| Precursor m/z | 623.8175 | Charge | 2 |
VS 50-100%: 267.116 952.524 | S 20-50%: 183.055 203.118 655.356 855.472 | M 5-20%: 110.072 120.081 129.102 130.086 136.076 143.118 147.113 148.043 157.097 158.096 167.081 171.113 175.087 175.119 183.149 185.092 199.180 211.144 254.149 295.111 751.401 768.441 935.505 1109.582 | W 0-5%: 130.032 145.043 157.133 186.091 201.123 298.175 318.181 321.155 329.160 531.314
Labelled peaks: 175.119: y(1); 655.356: y(5); 768.441: y(6); 855.472: y(7); 952.524: y(8); 295.111: b(2); 321.155: y(2)-NH3; 935.505: y(8)-NH3; 267.116: a(2); 143.118: internal-LG-CO; 157.097: internal-PS-CO; 167.081: internal-PS-H2O; 171.113: internal-LG; 185.092: internal-PS; 201.123: internal-SL; 298.175: internal-PSL; 318.181: internal-LGF; 120.081: imm F; 136.076: imm Y
Proposed sequence: M[+15.9949]FPSLGFLYR (confidence 99%)
Error: -0.9 ppm | Intensity explained: 65% | Backbone bonds with an ion: 5 of 9 | Neutral mass: 1245.620 Da | Order not shown by the fragments: M1-F2, G6-Y9

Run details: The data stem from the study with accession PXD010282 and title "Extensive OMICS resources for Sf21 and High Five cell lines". Species listed for the study: Spodoptera frugiperda and Trichoplusia ni. The sample: strain: Sf21; material: cells; extract: tryptic peptides, high pH reversed-phase prefractionated; method: MaxQuant Andromeda peak list, HCD FTMS. Proteins were proteolysed with trypsin. Fragment peaks have been charge-reduced to 1+ wherever their charge could be determined.